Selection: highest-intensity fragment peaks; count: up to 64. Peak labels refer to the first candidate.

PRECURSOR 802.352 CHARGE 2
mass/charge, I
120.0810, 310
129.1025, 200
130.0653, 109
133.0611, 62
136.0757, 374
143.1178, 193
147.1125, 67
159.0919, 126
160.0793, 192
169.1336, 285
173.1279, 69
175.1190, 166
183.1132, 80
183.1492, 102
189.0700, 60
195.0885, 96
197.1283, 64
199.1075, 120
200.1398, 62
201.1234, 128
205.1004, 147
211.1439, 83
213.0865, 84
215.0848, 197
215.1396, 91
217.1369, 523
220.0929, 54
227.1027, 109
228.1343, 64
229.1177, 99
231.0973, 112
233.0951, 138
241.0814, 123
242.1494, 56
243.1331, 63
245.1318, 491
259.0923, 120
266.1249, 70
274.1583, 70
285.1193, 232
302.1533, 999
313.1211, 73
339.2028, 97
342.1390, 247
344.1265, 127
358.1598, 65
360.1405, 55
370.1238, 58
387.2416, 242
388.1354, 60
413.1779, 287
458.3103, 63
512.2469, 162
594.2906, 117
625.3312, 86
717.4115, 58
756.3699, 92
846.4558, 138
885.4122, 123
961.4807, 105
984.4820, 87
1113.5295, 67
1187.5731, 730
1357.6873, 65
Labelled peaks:
* 205.10 = a2
* 215.08 = b2-H2O
* 233.10 = b2
* 285.12 = y2
* 342.14 = y3
* 344.13 = b3-H2O
* 413.18 = y4
* 512.25 = y5
* 625.33 = y6
* 756.37 = y7
* 885.41 = y8
* 984.48 = y9
* 1113.53 = y10
Peptide call: MTEEEVEMLVAGHE 0.99
Mods: none
Calculated mass: 1602.6906 Da
Explained intensity: 20%
Bond coverage: 10 of 13

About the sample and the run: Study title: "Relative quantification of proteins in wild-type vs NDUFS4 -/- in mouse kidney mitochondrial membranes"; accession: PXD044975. Source species: Mus musculus. Experimental condition: material: kidney mitochondrial membranes; genotype: Ndufs4 knockout (-/-); health: Leigh syndrome model; time: age 4-5 weeks. Proteins were proteolysed with trypsin. Peptides were fragmented with HCD and the spectra were recorded on Q Exactive HF.